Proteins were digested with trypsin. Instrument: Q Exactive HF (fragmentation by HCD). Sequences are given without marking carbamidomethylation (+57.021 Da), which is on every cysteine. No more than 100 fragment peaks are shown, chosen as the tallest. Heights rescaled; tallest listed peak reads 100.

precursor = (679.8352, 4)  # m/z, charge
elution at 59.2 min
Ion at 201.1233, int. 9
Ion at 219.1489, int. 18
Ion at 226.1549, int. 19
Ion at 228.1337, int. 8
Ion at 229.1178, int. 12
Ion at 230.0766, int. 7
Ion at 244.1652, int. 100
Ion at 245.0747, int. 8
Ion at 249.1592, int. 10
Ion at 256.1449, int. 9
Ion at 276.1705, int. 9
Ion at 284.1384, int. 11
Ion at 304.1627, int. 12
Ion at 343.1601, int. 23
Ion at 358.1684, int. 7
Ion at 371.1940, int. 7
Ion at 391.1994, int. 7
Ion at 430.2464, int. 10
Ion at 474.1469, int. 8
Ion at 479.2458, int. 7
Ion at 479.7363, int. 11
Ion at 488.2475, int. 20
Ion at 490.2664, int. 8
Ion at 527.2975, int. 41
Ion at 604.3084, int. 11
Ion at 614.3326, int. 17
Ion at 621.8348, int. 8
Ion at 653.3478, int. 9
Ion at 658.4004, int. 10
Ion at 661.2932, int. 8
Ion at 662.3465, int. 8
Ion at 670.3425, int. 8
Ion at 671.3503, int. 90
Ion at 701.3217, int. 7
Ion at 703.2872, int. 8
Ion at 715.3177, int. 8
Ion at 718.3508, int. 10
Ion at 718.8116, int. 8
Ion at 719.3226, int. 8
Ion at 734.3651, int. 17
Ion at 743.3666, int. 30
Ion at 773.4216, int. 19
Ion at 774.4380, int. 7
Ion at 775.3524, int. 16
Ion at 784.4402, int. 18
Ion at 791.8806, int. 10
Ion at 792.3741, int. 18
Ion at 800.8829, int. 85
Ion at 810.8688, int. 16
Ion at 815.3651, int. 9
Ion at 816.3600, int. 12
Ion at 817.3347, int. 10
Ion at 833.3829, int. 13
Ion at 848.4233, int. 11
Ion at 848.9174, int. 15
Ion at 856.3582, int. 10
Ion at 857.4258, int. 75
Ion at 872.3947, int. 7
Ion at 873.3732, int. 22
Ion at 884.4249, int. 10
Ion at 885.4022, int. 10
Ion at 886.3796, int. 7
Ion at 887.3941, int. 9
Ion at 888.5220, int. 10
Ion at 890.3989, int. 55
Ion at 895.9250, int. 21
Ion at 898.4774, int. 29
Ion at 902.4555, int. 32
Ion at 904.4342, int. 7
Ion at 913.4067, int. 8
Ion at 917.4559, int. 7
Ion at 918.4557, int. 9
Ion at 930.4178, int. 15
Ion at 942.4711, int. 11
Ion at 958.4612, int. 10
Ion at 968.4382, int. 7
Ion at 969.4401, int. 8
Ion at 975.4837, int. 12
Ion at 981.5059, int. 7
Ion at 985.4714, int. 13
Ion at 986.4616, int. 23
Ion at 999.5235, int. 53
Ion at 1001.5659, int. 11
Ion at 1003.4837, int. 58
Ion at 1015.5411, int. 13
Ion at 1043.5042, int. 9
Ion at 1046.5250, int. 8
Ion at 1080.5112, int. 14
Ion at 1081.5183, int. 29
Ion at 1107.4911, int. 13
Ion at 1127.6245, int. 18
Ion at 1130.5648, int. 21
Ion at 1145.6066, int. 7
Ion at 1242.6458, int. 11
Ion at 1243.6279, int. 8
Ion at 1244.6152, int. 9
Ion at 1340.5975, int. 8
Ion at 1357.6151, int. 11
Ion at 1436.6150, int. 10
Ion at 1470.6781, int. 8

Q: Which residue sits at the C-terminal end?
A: It is lysine (K).

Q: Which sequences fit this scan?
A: FKDVNNDGIIDENDKTNIGSPWPK
Conf.: 0.99

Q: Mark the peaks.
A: {"internal ID-CO": 201.12, "y(2)-H2O": 226.15, "internal ID": 229.12, "internal ND": 230.08, "y(2)": 244.17, "internal DE": 245.07, "internal PW-CO": 256.14, "b(2)": 276.17, "internal PW": 284.14, "b(3)": 391.20, "y(3)": 430.25, "internal DEND": 474.15, "b(4)": 490.27, "y(4)": 527.30, "b(5)": 604.31, "y(5)": 614.33, "y(6)": 671.35, "b(6)-NH3": 701.32, "b(6)": 718.35, "y(13)-H2O++": 734.37, "y(13)++": 743.37, "y(7)": 784.44, "y(14)-H2O++": 791.88, "y(14)-NH3++": 792.37, "y(14)++": 800.88, "b(7)-H2O": 815.37, "b(7)": 833.38, "y(15)-H2O++": 848.42, "y(15)-NH3++": 848.92, "y(15)++": 857.43, "b(8)-H2O": 872.39, "b(8)-NH3": 873.37, "b(8)": 890.40, "y(8)": 898.48, "y(17)++": 942.47, "a(9)": 975.48, "y(9)-H2O": 981.51, "b(9)-H2O": 985.47, "b(9)-NH3": 986.46, "y(9)": 999.52, "b(9)": 1003.48, "y(10)": 1127.62, "y(11)": 1242.65}
Likely co-fragmented peptide: LNDLEDALQQAK (2+), giving b(2) 228.13, b(3) 343.16, y(8) 902.46, y(9) 1015.54, y(10) 1130.56, y(11) 1244.62